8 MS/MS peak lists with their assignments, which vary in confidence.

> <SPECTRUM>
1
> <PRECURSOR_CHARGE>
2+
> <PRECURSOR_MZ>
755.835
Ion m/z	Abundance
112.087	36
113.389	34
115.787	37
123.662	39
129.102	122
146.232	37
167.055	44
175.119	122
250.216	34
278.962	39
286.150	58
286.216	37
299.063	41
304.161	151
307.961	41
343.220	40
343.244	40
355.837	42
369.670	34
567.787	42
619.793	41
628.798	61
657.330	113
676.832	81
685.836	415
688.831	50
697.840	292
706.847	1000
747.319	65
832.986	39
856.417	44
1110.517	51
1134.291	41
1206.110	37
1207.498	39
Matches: no reliable match

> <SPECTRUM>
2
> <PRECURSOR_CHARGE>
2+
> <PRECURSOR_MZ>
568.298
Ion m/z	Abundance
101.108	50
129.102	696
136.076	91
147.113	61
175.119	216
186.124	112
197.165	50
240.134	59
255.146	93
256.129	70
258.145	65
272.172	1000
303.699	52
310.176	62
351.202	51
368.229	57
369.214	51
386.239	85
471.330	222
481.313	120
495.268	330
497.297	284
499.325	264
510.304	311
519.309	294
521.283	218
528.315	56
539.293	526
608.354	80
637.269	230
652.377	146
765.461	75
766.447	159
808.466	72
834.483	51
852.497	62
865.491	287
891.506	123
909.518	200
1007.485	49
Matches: none found

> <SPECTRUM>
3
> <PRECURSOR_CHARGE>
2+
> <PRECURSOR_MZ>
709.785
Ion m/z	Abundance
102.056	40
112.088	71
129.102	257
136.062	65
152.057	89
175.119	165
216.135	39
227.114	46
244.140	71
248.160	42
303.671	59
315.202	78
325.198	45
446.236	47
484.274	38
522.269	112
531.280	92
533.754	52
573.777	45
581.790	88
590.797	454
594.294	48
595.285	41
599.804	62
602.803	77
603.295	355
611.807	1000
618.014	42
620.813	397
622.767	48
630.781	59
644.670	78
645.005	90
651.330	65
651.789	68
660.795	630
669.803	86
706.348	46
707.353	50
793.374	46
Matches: unidentified

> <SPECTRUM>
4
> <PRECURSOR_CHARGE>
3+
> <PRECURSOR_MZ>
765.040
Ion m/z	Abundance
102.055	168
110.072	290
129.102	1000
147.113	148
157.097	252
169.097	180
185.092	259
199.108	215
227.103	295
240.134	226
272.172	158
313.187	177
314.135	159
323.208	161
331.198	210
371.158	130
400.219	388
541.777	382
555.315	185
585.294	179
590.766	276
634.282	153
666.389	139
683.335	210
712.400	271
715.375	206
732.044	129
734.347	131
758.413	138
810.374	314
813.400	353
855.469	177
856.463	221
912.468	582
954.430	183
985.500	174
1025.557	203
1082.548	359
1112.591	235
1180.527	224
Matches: no confident match

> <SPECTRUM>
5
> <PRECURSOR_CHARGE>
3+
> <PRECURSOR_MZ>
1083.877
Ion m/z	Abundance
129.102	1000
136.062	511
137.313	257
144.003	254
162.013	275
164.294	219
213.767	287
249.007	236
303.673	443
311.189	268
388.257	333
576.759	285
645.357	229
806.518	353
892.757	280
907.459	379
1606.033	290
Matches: no confident match

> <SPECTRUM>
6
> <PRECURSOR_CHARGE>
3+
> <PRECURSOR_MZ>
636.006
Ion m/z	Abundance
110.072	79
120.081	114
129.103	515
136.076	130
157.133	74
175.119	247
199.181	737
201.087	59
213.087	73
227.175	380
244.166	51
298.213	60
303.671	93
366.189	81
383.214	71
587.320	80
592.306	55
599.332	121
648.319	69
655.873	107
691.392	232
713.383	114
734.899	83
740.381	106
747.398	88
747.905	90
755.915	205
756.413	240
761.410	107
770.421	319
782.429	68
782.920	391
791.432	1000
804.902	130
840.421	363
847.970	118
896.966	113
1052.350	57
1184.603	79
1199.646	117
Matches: no peptide assigned

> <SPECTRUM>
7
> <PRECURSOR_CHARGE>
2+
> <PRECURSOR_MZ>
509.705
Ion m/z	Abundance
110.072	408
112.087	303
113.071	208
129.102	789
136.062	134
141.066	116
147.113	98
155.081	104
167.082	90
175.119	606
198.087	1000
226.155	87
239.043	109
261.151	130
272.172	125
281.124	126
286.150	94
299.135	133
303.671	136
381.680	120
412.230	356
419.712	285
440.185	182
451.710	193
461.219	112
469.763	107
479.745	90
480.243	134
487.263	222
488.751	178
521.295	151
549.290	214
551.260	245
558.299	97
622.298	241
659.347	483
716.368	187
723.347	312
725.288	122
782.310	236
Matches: unassigned

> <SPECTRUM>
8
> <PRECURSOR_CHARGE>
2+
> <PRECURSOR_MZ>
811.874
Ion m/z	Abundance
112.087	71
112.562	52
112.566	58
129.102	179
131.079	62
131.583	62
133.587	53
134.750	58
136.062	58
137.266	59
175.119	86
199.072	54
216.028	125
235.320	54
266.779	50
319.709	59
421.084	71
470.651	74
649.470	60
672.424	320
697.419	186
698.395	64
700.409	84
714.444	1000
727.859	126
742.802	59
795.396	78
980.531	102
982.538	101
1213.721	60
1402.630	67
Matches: no confident match

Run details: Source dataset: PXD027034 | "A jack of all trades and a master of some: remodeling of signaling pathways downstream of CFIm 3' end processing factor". The analysed material came from Homo sapiens. The experiment used Q Exactive HF as its mass spectrometer.